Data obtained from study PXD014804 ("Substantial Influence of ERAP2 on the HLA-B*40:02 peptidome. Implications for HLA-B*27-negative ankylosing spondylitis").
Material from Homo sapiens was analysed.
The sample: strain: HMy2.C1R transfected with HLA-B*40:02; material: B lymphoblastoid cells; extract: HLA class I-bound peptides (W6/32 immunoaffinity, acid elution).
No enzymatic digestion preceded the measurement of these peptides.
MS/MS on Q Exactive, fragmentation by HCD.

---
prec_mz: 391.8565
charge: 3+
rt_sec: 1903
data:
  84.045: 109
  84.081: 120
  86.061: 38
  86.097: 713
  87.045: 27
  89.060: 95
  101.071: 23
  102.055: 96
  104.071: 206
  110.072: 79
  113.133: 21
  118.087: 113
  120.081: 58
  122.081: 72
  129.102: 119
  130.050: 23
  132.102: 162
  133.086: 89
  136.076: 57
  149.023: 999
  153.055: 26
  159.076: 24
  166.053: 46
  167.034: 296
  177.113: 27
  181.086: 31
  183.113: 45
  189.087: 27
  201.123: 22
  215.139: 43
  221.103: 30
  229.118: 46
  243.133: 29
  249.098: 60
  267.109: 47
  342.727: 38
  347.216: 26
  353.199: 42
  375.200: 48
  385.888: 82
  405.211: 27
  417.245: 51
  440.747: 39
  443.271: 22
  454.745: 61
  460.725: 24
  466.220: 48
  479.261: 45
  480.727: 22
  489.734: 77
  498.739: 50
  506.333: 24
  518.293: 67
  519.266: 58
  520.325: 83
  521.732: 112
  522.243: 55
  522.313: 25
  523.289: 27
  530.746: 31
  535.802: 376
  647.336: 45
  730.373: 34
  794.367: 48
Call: LEHM(+15.99)ETERL [0.99]
Modifications: oxidation on M4
Formula: C48H80N14O18S
Calculated monoisotopic mass: 1172.5496 Da
Error: -1.6 ppm
Intensity explained: 29%
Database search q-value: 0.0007
From protein: Centromere-associated protein E (CENPE, Q02224)
Location: 1174-1182
Protein's organism: Homo sapiens
Order not shown by the fragments: L1-E2, E7-R8
Interpreted peaks:
- y1, 132.102
- y3, 417.245
- y4, 518.293
- y5, 647.336
- y6, 794.367
- y7++, 466.220
- b2, 243.133
- b8++, 521.732
- y6-CH4SO, 730.373
- a2, 215.139
- Imm-E-H2O, 84.045
- Imm-L/I, 86.097
- Imm-E, 102.055
- Imm-H, 110.072